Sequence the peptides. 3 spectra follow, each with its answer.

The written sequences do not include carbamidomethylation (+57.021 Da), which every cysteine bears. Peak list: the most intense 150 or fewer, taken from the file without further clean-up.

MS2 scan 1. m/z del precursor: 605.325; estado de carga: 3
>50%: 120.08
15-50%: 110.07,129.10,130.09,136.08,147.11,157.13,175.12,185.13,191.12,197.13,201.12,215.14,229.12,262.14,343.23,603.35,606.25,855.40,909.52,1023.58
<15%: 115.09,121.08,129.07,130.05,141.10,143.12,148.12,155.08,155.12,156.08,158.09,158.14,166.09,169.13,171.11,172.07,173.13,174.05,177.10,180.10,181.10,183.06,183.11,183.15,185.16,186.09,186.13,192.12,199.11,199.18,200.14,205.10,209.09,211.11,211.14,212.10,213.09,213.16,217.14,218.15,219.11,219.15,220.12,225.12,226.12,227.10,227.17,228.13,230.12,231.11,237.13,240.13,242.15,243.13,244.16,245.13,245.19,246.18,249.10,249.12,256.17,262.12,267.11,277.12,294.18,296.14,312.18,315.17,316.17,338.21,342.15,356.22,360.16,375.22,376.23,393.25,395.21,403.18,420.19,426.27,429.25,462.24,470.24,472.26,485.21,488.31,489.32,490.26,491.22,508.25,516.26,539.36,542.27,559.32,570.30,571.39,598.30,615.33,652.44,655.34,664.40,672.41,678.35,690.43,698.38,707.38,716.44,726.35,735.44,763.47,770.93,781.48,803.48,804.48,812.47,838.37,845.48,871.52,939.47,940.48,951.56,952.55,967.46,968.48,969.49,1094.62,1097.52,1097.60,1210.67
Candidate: AFEHLQELEIIM(+15.99)PVK via the M+1 peak, 99%
Modified residues: oxidation on M12
Molecular formula: C83H133N19O24S
Share of listed intensity explained: 37%
Peak annotations:
immonium H	110.07
immonium F	120.08
immonium F 13C	121.08
y1-H2O	129.10
y1-NH3	130.09
y1	147.11
y1 13C	148.12
a2	191.12
a2 13C	192.12
b2	219.11
b2 13C	220.12
y4-NH3++	237.13
y2	246.18
int LEI-H2O	338.21
y3	343.23
int LEI	356.22
y4-CH4SO	426.27
b4	485.21
y5-CH4SO	539.36
a5	570.30
b5	598.30
y5	603.35
y6-CH4SO	652.44
y6	716.44
b6	726.35
y7-CH4SO	781.48
b7-NH3	838.37
y7	845.48
b7	855.40
a8	940.48
b8	968.48
b9	1097.52

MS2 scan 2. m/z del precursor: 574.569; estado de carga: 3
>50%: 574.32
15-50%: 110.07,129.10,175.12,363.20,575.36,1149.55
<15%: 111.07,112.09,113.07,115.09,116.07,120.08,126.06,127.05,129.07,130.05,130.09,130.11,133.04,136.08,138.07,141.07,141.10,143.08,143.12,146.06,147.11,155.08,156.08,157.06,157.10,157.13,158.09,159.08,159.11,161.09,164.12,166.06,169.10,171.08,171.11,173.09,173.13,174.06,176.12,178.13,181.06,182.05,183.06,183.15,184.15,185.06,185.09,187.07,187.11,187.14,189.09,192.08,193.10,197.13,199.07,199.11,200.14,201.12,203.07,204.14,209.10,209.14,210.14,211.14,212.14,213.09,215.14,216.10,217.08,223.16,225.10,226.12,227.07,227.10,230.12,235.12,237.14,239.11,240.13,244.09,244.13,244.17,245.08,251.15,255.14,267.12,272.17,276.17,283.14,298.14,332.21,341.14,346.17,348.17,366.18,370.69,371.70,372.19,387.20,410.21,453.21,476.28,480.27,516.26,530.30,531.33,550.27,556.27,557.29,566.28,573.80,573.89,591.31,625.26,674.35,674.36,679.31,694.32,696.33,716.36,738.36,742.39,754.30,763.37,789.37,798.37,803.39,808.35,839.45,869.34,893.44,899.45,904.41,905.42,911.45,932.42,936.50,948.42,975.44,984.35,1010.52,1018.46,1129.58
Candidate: HIN(+0.98)SGDEDDM(+15.99)DISTR, 99%
Modified residues: deamidation on N3 and oxidation on M10
Molecular formula: C66H104N20O32S
Share of listed intensity explained: 24%
Peak annotations:
immonium H	110.07
immonium H 13C	111.07
immonium R-NH3	112.09
y1-NH3	158.09
y1	175.12
y1 13C	176.12
a2	223.16
b2	251.15
y2	276.17
y3-NH3	346.17
b3-H2O	348.17
y3	363.20
b3	366.18
b4	453.21
y4	476.28
y5	591.31
b6	625.26
y6-CH4SO	674.35
b7	754.30
y7-CH4SO	789.37
b9	984.35

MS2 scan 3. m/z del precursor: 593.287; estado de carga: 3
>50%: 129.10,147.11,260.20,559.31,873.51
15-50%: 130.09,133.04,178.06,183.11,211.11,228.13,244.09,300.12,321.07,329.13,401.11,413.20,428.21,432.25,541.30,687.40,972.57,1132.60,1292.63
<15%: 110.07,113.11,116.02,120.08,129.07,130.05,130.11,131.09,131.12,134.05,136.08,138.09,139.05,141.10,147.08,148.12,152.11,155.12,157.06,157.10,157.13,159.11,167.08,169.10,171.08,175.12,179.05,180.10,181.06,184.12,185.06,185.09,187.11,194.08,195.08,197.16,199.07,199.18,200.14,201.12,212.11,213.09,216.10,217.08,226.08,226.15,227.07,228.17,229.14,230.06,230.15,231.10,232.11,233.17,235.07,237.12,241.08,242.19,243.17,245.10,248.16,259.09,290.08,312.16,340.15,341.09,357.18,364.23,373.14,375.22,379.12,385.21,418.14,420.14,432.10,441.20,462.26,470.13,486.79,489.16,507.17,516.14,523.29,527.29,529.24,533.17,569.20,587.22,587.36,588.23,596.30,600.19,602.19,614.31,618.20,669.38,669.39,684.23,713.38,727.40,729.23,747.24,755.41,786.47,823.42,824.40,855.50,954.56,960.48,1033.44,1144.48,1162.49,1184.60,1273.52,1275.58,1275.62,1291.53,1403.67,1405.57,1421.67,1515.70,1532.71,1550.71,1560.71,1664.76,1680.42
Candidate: LNEECCVSVKPSDLK, 99%
Modified residues: only the fixed ones
Molecular formula: C73H124N20O27S2
Share of listed intensity explained: 69%
Peak annotations:
y1-H2O	129.10
y1-NH3	130.09
y1-H2O 13C	130.11
y1-NH3 13C	131.09
immonium C(cam)	133.04
immonium C(cam) 13C	134.05
y1	147.11
y1 13C	148.12
int PS-CO	157.10
int VS-CO	159.11
int PS-H2O	167.08
int VS-H2O	169.10
int PS	185.09
int VS	187.11
a2	200.14
b2-NH3	211.11
b2-NH3 13C	212.11
int NE-CO	216.10
int NE-H2O	226.08
int KP	226.15
b2	228.13
b2 13C	229.14
int EE-CO	231.10
int EE-H2O	241.08
y2-H2O	242.19
y2-NH3	243.17
int NE	244.09
int NE 13C	245.10
int EE	259.09
y2	260.20
int EC	290.08
int PSD	300.12
int CC	321.07
b3-NH3	340.15
b3	357.18
int NEE	373.14
y3	375.22
int PSDL	413.20
int CCV	420.14
int KPSD	428.21
y4	462.26
y9++	486.79
int CCVS	507.17
int NEEC	533.17
y5-H2O	541.30
y5	559.31
y6-H2O	669.39
y6	687.40
y7	786.47
y8-H2O	855.50
y8	873.51
y9-H2O	954.56
y9	972.57
y10	1132.60
y11-NH3	1275.62
y11	1292.63
y12-H2O	1403.67
y12	1421.67
y13-H2O	1532.71
y13	1550.71
y14	1664.76

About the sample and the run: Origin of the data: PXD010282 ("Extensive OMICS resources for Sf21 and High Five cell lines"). The study's record names Spodoptera frugiperda and Trichoplusia ni. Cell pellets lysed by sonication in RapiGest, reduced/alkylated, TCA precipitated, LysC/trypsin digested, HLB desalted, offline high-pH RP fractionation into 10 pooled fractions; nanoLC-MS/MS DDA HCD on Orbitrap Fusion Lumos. Enzyme used for proteolysis: trypsin. The software merged each recognised isotope cluster into one peak at charge 1.